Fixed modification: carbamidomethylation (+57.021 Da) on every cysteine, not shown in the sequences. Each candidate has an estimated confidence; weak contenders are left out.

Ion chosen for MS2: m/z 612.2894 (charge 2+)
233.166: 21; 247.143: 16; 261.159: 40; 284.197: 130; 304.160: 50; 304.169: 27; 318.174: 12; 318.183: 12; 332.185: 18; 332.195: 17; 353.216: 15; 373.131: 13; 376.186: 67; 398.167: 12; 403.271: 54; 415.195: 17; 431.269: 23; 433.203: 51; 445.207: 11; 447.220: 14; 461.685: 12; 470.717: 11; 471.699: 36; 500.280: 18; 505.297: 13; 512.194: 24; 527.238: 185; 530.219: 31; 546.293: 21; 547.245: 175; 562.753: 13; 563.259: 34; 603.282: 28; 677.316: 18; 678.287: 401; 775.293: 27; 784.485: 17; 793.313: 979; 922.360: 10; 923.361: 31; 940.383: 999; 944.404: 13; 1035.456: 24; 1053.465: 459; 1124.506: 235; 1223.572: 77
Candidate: VALFDMNEER (high)
Modified residues: none
Monoisotopic mass: 1222.5652 Da
Mass error: -0.8 ppm
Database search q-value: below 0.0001
Source protein: 3-hydroxyacyl CoA dehydrogenase (CCNA_00123, A0A0H3C4J0)
Protein positions: 33-42
Protein's organism: Caulobacter vibrioides
Residues the ladder does not order: E9-R10
Peak assignments: 304.160 [y(2)], 433.203 [y(3)], 547.245 [y(4)], 678.287 [y(5)], 793.313 [y(6)], 940.383 [y(7)], 1053.465 [y(8)], 527.238 [y(8) 2+], 1124.506 [y(9)], 562.753 [y(9) 2+], 284.197 [b(3)], 431.269 [b(4)], 546.293 [b(5)], 415.195 [y(3)-H2O], 530.219 [y(4)-NH3], 775.293 [y(6)-H2O], 922.360 [y(7)-H2O], 923.361 [y(7)-NH3], 461.685 [y(7)-H2O 2+], 1035.456 [y(8)-H2O], 403.271 [a(4)], 603.282 [prec-H2O 2+], 1223.572 [prec], 233.166 [int(LF-CO)], 261.159 [int(LF)], 332.195 [int(ALF)], 376.186 [int(LFD)], 447.220 [int(ALFD)]

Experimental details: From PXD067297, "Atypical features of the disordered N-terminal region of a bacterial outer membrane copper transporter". Taxonomy: Caulobacter vibrioides NA1000. Experimental condition: strain: NA1000; medium: PYE. Enzyme used for proteolysis: trypsin. Note that the instrument was timsTOF Pro.